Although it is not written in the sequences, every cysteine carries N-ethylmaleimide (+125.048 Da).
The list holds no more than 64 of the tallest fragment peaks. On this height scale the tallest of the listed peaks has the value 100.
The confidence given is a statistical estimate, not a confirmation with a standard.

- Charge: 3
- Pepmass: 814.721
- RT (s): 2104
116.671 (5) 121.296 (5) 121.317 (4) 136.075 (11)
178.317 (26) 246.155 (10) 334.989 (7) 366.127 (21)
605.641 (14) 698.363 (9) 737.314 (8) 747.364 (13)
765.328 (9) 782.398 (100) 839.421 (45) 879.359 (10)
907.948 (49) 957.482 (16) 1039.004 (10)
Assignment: SDYYVHNPAAAAAGAPGGGRPSEAR - 90%
Modified residues: none
Formula: C104H156N34O35
Monoisotopic mass: 2441.1472 Da
Share of listed intensity explained: 76%
Precursor neutral mass: 2441.141 Da
Marked peaks:
782.398,y18^2
907.948,y20^2
839.421,y19^2
366.127,b3
957.482,y21^2
747.364,y23^3
136.075,Y immonium
879.359,b7
1039.004,y22^2
246.155,y2

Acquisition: The study covers Yarrowia lipolytica and Rhodotorula toruloides. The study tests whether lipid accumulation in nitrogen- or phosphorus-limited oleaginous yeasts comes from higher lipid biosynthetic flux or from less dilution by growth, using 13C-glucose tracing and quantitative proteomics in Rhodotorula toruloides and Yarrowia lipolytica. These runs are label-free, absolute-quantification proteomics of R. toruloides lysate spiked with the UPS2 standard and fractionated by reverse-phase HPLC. Sample conditions: strain: IFO0880; material: cells; method: label-free data-dependent acquisition, Orbitrap Fusion Lumos. Protease for the digest: trypsin. The method of fragmentation was HCD.